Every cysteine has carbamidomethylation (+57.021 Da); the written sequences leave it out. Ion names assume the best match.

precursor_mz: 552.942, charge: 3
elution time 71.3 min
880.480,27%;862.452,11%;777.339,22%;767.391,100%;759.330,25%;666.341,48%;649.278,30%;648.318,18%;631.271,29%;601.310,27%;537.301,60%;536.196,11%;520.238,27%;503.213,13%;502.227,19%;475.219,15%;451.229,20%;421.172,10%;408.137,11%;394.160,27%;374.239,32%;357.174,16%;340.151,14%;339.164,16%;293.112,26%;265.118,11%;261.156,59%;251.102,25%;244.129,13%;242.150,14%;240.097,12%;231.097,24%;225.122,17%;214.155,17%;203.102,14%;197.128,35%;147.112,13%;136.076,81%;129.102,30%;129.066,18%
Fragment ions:
- y1, 147.112
- y2, 261.156
- y3, 374.239
- y4, 537.301
- y5, 666.341
- y6, 767.391
- y7, 880.480
- b2, 242.150
- b3, 357.174
- b4, 520.238
- b5, 649.278
- b6, 777.339
- y1-H2O, 129.102
- y2-NH3, 244.129
- b2-NH3, 225.122
- b3-H2O, 339.164
- b3-NH3, 340.151
- b4-H2O, 502.227
- b4-NH3, 503.213
- b5-H2O, 631.271
- b6-H2O, 759.330
- a2, 214.155
- int TE-CO, 203.102
- int TE, 231.097
- int YE-CO, 265.118
- int YE, 293.112
- int TEY, 394.160
- int DYE, 408.137
- int YEQ, 421.172
- int DYEQ, 536.196
- imm(Y), 136.076
Assignment: QLDYEQLTEYLNK
Assignment confidence: near certain
Other possibilities: none
PTMs: none; Theoretical neutral mass: 1655.8043 Da; Intensity explained: 83%; Bond coverage: 11 of 12; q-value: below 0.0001; Protein: Sorting nexin-4 (SMACR_02936, A0A8S8ZZN3); Taxon: Sordaria macrospora; Residues the ladder does not order: Q1-L2

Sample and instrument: Sample origin: Sordaria macrospora. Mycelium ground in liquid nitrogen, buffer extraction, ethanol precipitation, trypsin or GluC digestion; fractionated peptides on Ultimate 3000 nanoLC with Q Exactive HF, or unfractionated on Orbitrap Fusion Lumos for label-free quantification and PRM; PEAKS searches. The sample: strain: R19027 (wild type); genotype: wild type; genome: PRJNA391581; material: mycelium; time: 7 days; medium: BMM liquid medium; method: trypsin digestion, pH 8. The proteins were cleaved with trypsin.